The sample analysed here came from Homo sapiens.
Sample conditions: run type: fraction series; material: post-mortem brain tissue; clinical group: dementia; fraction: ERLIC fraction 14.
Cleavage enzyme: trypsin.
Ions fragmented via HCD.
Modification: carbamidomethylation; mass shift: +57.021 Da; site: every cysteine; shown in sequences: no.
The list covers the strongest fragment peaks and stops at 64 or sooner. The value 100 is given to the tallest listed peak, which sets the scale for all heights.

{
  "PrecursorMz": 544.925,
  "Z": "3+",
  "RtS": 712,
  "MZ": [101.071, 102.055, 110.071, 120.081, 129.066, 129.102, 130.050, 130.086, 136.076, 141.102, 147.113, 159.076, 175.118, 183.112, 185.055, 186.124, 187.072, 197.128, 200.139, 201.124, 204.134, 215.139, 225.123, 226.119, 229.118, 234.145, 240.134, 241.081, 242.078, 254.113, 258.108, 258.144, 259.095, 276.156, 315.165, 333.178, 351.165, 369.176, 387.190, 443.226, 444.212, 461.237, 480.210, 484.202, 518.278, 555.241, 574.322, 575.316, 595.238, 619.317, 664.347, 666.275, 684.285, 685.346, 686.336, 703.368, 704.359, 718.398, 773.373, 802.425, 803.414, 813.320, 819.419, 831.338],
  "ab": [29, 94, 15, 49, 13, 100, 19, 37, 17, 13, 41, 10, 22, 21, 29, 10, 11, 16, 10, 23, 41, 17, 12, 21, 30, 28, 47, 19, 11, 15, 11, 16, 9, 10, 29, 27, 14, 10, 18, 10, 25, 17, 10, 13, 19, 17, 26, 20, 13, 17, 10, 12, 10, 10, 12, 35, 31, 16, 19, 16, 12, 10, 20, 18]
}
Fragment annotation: 147.113 [y1] | 204.134 [y2] | 333.178 [y3] | 461.237 [y4] | 574.322 [y5] | 703.368 [y6] | 802.425 [y7] | 258.144 [b2] | 387.190 [b3] | 831.338 [b7] | 129.102 [y1-H2O] | 130.086 [y1-NH3] | 186.124 [y2-H2O] | 315.165 [y3-H2O] | 443.226 [y4-H2O] | 444.212 [y4-NH3] | 685.346 [y6-H2O] | 686.336 [y6-NH3] | 240.134 [b2-H2O] | 369.176 [b3-H2O] | 484.202 [b4-H2O] | 555.241 [b5-H2O] | 684.285 [b6-H2O] | 813.320 [b7-H2O] | 102.055 [a1] | 159.076 [int. DA-CO] | 187.072 [int. DA] | 201.124 [int. EV-CO] | 229.118 [int. EV] | 241.081 [int. Q(deam)E-H2O] | 258.108 [int. QE] | 259.095 [int. Q(deam)E] | 101.071 [imm Q]
Matches:
1. EKEDAQ(deam)EVELQEGK [0.99]
Mods: deamidation on Q6 | Chemical formula: C67H109N17O30 | Protein: A-kinase anchor protein 12 (AKAP12, Q02952) | Location: 1737-1750 | Protein's organism: Homo sapiens | Residues whose order the peaks leave open: E1-K2, D4-E7